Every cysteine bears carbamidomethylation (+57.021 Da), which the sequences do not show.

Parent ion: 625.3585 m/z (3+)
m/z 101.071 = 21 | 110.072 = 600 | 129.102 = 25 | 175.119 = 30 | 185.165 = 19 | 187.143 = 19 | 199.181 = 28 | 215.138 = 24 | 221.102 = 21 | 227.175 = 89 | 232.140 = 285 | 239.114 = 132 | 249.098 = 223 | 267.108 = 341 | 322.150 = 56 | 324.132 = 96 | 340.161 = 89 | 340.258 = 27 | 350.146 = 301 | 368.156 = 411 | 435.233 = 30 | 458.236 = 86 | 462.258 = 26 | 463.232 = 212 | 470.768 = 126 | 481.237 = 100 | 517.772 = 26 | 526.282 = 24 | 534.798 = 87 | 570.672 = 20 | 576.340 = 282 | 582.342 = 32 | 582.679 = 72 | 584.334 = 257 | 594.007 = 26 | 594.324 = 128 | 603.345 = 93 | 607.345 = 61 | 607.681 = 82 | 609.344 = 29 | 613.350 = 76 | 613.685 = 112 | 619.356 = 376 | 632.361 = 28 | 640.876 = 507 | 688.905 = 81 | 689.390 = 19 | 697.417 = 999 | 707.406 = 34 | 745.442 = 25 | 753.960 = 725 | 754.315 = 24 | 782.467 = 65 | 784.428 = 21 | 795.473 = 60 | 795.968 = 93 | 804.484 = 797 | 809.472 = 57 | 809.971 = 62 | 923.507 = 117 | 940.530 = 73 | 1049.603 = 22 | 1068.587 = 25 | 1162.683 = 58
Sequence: (ac)-SHTILLVQPTKRPEGR - 0.99
Precursor error: +0.2 ppm | Explained intensity: 84% | Bonds covered: 11 of 15 | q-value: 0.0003 | Precursor neutral mass: 1873.054 Da | Order taken from the database: P9-R12, P13-E14
Assigned peaks:
y1+: 175.119
y2+: 232.140
y4+: 458.236
y8+: 940.530
y8++: 470.768
y9+: 1068.587
y9++: 534.798
y10++: 584.334
y11++: 640.876
y12++: 697.417
y13++: 753.960
y14++: 804.484
y15+++: 582.342
b2+: 267.108
b3+: 368.156
b4+: 481.237
b5+: 594.324
b6+: 707.406
y8-NH3+: 923.507
y8-NH3++: 462.258
y9-NH3++: 526.282
y11-NH3++: 632.361
y12-NH3++: 688.905
y13-NH3++: 745.442
y14-H2O++: 795.473
y14-NH3++: 795.968
b2-H2O+: 249.098
b3-H2O+: 350.146
b4-H2O+: 463.232
b6-H2O+: 689.390
a2+: 239.114
a3+: 340.161
parent-H2O+++: 619.356
TI-CO internal: 187.143
IL-CO internal: 199.181
TI internal: 215.138
IL internal: 227.175
ILL internal: 340.258
immonium Q: 101.071
immonium H: 110.072

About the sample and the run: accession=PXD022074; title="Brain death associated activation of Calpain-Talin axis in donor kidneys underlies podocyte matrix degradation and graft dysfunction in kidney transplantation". Source organism: Homo sapiens. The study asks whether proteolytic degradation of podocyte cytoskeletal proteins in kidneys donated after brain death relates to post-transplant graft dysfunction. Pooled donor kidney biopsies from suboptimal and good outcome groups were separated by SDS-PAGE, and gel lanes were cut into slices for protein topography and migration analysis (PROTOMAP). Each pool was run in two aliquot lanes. Conditions of this sample: run type: fraction series; material: kidney cortex biopsy, pooled; fraction: gel slice 23. Proteolysis was carried out with trypsin. Acquisition was done on Q Exactive HF.